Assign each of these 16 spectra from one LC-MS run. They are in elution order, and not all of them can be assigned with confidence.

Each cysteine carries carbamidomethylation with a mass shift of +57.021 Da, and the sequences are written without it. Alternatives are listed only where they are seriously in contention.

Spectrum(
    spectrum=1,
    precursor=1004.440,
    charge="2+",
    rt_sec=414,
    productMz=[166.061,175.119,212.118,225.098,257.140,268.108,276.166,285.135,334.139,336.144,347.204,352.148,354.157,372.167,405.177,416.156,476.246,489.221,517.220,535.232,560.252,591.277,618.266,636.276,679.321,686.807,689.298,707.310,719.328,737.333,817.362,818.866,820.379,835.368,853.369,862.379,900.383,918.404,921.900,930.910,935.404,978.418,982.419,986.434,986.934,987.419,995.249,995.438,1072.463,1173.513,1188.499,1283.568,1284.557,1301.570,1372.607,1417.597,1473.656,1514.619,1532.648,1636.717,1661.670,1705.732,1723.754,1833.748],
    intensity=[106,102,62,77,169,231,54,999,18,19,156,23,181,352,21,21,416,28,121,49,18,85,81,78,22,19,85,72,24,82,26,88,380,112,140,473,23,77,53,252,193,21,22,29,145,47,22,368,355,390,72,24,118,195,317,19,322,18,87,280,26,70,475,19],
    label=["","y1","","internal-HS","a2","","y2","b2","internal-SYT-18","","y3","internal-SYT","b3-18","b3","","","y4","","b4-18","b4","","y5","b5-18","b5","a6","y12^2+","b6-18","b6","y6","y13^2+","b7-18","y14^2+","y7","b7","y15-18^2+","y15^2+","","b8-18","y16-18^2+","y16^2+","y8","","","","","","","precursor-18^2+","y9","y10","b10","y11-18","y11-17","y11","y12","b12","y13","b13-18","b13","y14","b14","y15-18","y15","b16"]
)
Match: FHSYTAQTHDTQDEATR
Confidence: firm
PTMs: none; Calculated mass: 2006.8718 Da; Explained intensity: 91%; Protein's organism: Myxococcus xanthus; Observed mass: 2006.865 Da

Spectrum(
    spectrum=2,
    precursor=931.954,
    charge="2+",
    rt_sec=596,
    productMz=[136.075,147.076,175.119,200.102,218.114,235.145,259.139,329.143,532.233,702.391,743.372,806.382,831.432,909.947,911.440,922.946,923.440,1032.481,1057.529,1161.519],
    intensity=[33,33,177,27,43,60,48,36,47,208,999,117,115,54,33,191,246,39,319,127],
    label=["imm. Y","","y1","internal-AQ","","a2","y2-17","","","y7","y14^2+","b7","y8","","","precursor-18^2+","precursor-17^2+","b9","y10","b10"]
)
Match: VYDSQGRPEEGAQAVTR
Confidence: good
PTMs: none; Calculated mass: 1861.8919 Da; Explained intensity: 92%; Protein's organism: Myxococcus xanthus; Observed mass: 1861.893 Da

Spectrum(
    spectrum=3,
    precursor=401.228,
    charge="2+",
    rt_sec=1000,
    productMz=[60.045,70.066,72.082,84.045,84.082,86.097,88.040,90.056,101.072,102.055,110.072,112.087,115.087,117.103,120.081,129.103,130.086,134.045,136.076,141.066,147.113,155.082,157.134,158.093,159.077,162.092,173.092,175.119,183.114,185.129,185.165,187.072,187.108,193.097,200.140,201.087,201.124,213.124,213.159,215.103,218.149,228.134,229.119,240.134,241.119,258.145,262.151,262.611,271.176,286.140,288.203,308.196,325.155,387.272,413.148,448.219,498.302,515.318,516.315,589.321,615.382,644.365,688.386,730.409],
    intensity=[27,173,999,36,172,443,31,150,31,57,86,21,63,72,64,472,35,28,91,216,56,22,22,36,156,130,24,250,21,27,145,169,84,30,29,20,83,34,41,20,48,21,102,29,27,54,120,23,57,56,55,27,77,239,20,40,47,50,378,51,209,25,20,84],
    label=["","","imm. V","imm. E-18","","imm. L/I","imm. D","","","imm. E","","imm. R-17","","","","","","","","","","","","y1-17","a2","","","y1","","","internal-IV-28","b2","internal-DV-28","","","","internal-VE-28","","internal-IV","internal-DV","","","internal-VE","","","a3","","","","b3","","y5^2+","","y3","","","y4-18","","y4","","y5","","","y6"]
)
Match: ADVEIVR
Confidence: fair
Observed mass: 800.441 Da

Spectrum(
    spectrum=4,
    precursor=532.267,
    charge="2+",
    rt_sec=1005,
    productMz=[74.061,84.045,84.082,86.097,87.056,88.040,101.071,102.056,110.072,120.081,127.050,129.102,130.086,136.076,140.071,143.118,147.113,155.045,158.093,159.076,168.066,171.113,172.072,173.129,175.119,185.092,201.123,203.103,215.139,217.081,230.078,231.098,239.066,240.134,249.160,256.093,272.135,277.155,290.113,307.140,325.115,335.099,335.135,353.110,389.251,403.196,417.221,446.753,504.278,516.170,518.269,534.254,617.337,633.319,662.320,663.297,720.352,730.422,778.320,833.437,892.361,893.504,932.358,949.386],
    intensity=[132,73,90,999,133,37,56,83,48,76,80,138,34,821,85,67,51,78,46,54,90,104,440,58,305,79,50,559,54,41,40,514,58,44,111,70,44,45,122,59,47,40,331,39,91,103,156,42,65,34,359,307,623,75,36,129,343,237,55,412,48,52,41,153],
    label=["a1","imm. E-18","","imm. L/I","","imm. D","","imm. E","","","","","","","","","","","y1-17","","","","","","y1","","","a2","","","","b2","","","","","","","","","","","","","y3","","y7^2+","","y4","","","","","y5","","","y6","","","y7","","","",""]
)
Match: TELSEDTIR
Confidence: firm
PTMs: none; Calculated mass: 1062.5193 Da; Explained intensity: 39%; Protein's organism: Myxococcus xanthus; Observed mass: 1062.519 Da

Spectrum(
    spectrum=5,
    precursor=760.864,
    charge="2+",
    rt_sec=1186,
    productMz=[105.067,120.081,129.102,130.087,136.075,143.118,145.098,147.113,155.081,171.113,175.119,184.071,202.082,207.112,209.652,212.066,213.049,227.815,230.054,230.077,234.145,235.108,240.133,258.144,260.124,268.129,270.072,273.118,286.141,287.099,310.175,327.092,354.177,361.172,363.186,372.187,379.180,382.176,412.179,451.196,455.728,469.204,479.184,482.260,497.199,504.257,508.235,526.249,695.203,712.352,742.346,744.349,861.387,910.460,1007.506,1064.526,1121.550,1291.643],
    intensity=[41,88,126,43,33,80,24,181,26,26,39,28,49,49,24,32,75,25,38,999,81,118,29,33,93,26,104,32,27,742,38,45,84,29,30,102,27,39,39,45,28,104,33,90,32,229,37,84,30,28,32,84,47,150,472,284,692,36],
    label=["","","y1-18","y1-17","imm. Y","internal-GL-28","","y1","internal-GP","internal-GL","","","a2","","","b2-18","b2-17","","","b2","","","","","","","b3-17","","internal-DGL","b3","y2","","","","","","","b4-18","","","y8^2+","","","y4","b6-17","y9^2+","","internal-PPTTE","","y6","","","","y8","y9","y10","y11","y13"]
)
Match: NDGLGGPPTTEATYK
Confidence: firm
PTMs: none; Calculated mass: 1519.7155 Da; Explained intensity: 76%; Protein's organism: Myxococcus xanthus; Observed mass: 1519.713 Da

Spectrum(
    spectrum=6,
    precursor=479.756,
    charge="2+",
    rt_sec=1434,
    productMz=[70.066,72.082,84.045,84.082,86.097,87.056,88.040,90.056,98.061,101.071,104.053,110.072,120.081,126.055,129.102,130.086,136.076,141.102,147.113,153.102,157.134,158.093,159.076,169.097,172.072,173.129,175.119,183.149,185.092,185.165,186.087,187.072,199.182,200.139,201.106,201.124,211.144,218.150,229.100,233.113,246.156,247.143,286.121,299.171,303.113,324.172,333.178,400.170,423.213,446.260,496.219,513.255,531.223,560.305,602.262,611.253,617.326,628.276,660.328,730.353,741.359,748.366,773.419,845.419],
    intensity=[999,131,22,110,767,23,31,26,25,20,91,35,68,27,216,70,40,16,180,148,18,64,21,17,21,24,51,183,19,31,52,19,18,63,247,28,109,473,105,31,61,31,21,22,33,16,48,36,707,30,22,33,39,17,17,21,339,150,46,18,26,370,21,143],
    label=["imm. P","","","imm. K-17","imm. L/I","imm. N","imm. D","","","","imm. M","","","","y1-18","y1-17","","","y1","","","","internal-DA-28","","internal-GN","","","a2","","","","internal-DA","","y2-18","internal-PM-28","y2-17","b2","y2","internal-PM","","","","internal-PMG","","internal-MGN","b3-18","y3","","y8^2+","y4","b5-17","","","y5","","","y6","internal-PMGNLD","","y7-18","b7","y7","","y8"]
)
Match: LPMGNLDAK
Confidence: firm
PTMs: none; Calculated mass: 957.4954 Da; Explained intensity: 83%; Protein's organism: Myxococcus xanthus; Observed mass: 957.497 Da

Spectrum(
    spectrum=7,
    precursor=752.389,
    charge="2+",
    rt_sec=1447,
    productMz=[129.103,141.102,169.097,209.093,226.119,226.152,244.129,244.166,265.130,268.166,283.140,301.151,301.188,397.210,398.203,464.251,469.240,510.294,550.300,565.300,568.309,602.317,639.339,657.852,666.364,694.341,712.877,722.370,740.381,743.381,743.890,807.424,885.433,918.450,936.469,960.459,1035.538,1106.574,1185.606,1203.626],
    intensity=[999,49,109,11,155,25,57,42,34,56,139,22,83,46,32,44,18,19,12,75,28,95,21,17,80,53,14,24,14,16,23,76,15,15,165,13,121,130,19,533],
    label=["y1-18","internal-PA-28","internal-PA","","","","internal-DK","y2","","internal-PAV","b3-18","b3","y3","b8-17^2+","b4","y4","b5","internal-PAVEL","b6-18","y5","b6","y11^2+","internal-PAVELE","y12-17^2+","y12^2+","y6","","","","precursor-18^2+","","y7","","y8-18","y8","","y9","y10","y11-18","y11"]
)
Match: GDKPAVELETYGPK
Confidence: firm
PTMs: none; Calculated mass: 1502.7617 Da; Explained intensity: 91%; Protein's organism: Myxococcus xanthus; Observed mass: 1502.763 Da

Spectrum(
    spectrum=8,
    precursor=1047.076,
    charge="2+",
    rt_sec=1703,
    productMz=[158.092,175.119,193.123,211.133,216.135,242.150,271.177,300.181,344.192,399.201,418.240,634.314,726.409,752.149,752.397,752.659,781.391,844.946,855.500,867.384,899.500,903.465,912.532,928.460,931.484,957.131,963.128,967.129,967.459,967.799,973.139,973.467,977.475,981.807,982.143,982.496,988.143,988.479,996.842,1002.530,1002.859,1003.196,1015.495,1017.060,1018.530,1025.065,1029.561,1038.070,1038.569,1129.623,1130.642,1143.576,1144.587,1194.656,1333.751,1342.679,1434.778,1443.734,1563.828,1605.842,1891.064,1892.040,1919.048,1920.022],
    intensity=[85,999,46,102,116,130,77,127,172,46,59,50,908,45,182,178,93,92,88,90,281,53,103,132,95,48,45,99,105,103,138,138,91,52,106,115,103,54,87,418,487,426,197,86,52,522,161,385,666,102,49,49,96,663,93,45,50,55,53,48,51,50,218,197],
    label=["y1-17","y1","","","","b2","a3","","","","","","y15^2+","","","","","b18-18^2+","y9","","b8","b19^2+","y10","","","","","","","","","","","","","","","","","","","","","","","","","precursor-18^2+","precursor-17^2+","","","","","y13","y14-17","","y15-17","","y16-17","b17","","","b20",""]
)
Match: IQGTLETRPNAGPAGAATVLR
Confidence: good
PTMs: none; Calculated mass: 2092.1389 Da; Explained intensity: 46%; Protein's organism: Myxococcus xanthus; Observed mass: 2092.137 Da

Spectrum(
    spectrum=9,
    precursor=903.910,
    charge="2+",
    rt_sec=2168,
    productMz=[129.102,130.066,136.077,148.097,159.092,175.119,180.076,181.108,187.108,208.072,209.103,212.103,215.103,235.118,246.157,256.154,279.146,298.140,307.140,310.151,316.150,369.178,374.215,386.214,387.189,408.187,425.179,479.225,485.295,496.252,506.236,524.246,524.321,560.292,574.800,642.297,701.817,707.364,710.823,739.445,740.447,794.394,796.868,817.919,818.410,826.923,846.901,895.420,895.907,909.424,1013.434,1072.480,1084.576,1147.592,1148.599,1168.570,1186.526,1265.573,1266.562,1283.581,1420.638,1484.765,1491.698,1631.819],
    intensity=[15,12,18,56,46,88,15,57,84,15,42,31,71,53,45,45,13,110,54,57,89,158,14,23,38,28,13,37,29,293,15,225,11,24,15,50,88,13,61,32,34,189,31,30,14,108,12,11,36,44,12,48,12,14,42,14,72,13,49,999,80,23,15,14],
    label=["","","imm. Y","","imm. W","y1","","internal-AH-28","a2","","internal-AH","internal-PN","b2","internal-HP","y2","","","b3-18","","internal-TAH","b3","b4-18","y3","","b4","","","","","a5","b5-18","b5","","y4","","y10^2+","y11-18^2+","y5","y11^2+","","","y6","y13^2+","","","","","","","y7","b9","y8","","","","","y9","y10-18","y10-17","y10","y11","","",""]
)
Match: DVTAHPNYDSFWQAR
Confidence: firm
PTMs: none; Calculated mass: 1805.8121 Da; Explained intensity: 81%; Protein's organism: Myxococcus xanthus; Observed mass: 1805.805 Da

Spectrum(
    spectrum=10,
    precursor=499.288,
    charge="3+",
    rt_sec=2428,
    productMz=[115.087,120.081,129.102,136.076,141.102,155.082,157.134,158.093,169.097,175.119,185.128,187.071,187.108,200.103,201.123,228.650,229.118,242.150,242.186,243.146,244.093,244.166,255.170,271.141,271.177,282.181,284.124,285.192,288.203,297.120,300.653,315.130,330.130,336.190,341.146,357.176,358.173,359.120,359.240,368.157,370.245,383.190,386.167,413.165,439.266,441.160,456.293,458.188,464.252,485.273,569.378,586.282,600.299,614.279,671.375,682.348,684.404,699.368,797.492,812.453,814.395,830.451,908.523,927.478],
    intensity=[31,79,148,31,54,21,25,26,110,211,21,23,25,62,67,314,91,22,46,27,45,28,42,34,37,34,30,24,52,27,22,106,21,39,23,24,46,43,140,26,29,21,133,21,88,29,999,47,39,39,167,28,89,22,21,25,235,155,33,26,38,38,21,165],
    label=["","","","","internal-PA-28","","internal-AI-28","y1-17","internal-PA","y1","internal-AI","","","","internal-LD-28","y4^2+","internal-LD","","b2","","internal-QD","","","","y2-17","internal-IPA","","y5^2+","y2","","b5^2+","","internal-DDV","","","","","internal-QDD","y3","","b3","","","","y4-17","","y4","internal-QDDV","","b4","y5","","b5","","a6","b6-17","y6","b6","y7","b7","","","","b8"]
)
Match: LKQDDVLDIPAIR
Confidence: firm
PTMs: none; Calculated mass: 1494.8406 Da; Explained intensity: 73%; Protein's organism: Myxococcus xanthus; Observed mass: 1494.842 Da

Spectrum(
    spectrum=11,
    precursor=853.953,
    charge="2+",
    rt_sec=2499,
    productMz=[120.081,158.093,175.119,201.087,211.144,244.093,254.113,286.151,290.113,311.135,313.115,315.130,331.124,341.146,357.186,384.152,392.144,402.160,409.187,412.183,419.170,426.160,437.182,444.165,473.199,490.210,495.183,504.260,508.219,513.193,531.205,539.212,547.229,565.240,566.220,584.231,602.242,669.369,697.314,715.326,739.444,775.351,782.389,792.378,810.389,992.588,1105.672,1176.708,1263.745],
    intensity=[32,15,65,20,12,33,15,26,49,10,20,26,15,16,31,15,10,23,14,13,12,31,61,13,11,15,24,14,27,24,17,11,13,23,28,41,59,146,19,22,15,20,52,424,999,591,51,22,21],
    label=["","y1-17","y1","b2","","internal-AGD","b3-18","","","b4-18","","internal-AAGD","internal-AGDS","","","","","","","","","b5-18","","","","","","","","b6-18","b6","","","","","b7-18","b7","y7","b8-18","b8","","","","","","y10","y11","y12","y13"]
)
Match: EAAGDSAIPLIPATGAPR
Confidence: good
PTMs: none; Calculated mass: 1705.8999 Da; Explained intensity: 38%; Protein's organism: Myxococcus xanthus; Observed mass: 1705.891 Da

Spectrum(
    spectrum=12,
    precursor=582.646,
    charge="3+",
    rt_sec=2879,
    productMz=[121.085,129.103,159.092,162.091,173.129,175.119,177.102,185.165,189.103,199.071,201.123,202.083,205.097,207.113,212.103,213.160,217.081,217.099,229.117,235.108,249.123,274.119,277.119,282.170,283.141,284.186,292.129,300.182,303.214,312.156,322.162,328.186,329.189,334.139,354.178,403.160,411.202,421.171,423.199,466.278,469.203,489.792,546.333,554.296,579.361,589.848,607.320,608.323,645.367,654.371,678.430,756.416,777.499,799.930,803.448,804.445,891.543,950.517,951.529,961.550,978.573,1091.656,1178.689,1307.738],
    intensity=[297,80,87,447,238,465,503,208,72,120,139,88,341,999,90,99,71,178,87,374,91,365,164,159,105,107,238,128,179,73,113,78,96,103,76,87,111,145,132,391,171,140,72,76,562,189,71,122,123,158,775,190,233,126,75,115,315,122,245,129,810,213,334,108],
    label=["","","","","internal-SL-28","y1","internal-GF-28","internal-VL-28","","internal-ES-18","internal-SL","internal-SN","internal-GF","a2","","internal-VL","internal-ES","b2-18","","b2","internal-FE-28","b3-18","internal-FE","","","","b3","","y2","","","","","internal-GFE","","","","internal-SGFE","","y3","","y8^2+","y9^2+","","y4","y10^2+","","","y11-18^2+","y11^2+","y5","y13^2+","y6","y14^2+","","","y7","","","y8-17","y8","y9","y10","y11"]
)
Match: FSGFESLSNVVLYKR
Confidence: firm
PTMs: none; Calculated mass: 1744.9148 Da; Explained intensity: 74%; Protein's organism: Myxococcus xanthus; Observed mass: 1744.916 Da

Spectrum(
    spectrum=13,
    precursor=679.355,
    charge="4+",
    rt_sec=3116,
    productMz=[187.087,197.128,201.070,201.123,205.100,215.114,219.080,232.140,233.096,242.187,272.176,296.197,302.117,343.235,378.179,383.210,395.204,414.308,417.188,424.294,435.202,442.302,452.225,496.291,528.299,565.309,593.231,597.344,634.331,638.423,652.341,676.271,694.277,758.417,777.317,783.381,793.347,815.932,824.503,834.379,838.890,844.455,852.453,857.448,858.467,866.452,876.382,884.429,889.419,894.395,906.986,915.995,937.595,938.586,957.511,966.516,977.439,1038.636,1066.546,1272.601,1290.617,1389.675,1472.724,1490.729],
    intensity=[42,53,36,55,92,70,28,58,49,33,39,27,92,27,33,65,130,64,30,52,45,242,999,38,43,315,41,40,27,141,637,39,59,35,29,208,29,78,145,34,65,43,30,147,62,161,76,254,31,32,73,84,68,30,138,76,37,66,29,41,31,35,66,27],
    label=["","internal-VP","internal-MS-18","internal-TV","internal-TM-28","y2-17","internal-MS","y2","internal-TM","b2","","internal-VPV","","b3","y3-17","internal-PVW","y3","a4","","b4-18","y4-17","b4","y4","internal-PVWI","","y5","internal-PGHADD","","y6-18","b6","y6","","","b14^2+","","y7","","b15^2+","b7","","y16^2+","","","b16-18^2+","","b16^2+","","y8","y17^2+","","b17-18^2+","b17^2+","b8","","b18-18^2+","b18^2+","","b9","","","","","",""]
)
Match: KLTVPVWITPGHADDTVTMSLGYGR
Confidence: firm
PTMs: none; Calculated mass: 2713.3898 Da; Explained intensity: 83%; Protein's organism: Myxococcus xanthus; Observed mass: 2713.391 Da

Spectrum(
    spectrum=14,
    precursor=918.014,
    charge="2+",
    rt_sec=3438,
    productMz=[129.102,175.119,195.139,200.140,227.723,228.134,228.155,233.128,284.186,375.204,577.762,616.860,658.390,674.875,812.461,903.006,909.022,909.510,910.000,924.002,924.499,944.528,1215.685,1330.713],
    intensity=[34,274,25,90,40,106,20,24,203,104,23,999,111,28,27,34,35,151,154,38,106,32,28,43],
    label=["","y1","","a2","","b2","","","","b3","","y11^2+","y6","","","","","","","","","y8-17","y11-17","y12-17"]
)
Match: NLFLDGTLFRPSISVR
Confidence: good
PTMs: none; Calculated mass: 1834.0101 Da; Explained intensity: 65%; Protein's organism: Myxococcus xanthus; Observed mass: 1834.013 Da

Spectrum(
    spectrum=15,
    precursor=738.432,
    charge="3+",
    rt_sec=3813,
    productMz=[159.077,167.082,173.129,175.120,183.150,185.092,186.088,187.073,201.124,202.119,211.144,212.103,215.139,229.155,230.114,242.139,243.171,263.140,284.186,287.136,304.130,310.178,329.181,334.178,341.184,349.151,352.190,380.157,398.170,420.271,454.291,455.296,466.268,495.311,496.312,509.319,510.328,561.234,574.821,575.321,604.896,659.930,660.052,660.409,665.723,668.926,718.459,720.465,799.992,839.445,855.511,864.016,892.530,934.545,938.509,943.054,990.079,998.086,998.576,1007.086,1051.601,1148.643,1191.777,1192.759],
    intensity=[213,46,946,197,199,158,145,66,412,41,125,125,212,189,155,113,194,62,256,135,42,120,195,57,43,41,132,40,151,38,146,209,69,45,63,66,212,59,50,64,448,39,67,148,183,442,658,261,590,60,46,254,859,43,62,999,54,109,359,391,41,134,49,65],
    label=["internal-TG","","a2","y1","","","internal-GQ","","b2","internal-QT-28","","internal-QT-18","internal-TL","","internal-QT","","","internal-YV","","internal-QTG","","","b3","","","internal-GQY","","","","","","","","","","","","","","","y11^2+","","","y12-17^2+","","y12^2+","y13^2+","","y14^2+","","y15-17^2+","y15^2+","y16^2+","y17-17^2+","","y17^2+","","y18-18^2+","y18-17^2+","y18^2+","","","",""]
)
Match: TVQTGQYVQPGIVLATLLRR
Confidence: good
PTMs: none; Calculated mass: 2212.2692 Da; Explained intensity: 67%; Protein's organism: Myxococcus xanthus; Observed mass: 2212.274 Da

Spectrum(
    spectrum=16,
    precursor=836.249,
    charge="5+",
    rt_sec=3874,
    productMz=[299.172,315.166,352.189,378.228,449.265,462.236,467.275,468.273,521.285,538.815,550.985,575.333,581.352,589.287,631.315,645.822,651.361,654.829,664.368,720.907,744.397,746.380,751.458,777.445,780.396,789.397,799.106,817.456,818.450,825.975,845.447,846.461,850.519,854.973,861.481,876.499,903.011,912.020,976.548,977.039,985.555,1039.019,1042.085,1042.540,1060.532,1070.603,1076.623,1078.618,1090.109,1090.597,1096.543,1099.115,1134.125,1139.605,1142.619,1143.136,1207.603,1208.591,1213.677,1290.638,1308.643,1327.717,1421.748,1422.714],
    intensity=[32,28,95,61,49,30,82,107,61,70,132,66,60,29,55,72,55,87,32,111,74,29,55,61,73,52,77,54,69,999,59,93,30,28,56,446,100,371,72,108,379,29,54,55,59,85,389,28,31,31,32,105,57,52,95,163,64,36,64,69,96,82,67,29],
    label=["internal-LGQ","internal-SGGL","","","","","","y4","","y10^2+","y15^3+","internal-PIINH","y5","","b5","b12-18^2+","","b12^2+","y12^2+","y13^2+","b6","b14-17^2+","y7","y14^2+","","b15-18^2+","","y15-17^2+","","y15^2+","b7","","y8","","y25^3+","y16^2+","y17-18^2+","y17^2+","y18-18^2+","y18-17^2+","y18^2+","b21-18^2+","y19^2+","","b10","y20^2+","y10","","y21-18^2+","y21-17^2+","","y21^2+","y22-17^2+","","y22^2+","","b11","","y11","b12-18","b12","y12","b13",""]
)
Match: LKMEELTGGTFTISSLGQSGGLFATPIINHPEVGILGVHR
Confidence: firm
PTMs: none; Calculated mass: 4176.2041 Da; Explained intensity: 81%; Protein's organism: Myxococcus xanthus; Observed mass: 4176.209 Da

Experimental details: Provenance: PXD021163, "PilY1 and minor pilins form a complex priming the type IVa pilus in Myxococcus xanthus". Organism: Myxococcus xanthus DK 1622. The sample: strain: DK1622 derivative. The protein sample was treated with trypsin for digestion. The spectra were recorded on Q Exactive.